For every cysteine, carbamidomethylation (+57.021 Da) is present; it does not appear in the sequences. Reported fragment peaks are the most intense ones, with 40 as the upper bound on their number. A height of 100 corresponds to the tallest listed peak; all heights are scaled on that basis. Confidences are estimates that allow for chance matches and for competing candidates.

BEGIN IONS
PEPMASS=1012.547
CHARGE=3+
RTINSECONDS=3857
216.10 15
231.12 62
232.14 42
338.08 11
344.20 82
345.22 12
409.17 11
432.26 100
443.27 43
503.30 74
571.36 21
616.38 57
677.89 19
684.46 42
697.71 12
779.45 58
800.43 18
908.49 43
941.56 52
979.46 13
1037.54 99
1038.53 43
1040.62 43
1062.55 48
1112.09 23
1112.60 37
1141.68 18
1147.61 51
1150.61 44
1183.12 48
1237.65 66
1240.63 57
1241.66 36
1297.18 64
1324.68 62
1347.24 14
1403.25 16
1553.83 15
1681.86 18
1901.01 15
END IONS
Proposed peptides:
1. KVMLVIDAAVTNVEDLSSLEEYLASLGR	99%
Modified residues: none; Formula: C133H223N33O45S; Bonds covered: 17 of 27; Source protein: Neuroglobin (NGB, Q9NPG2); Protein positions: 67-94; Protein's organism: Homo sapiens; Neutral mass: 3034.619 Da
Assigned peaks: internal TN = 216.10, internal VM = 231.12, y2 = 232.14, internal VML = 344.20, y3 = 345.22, y4 = 432.26, internal VMLV = 443.27, y5 = 503.30, b5 = 571.36, y6 = 616.38, b13++ = 677.89, b6 = 684.46, y7 = 779.45, y8 = 908.49, b9 = 941.56, y9 = 1037.54, b10 = 1040.62, b11 = 1141.68, y10 = 1150.61, y11 = 1237.65, y12 = 1324.68, y15 = 1681.86

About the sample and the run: Derived from Homo sapiens. The proteins had been digested by trypsin. MS2 fragmentation method: HCD.